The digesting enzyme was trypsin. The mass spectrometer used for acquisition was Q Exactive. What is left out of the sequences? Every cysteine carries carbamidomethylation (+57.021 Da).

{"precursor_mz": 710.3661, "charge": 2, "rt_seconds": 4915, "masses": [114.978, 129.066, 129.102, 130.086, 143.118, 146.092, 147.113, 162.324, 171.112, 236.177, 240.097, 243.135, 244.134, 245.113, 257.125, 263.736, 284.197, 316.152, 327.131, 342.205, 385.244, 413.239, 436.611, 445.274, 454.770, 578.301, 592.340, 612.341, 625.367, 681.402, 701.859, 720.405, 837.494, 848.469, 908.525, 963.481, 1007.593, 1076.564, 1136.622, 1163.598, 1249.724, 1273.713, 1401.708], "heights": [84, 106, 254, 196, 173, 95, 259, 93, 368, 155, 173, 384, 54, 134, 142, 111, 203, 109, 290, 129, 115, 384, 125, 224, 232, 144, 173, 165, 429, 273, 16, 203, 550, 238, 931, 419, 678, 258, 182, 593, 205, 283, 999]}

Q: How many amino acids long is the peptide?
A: The peptide is 12 residues long.

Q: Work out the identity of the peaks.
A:
  1163.598 y10
  963.481 y8
  327.131 b3-NH3
  147.113 y1
  1076.564 y9
  129.102 y1-H2O
  848.469 y7
  445.274 y4
  720.405 y6
  130.086 y1-NH3
  240.097 b2-NH3
  592.340 y5
  257.125 b2

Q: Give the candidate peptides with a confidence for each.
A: QQSLDQQFANLK
Confidence: 0.99
Other possibilities: none
Likely co-fragmented peptide: AVLEVAGVHNVLAK (2+, m/z 710.42): b2 171.112, b3 284.197, b4 413.239, y6 681.402, y8 837.494, y9 908.525, y10 1007.593, y12 1249.724, b13 1273.713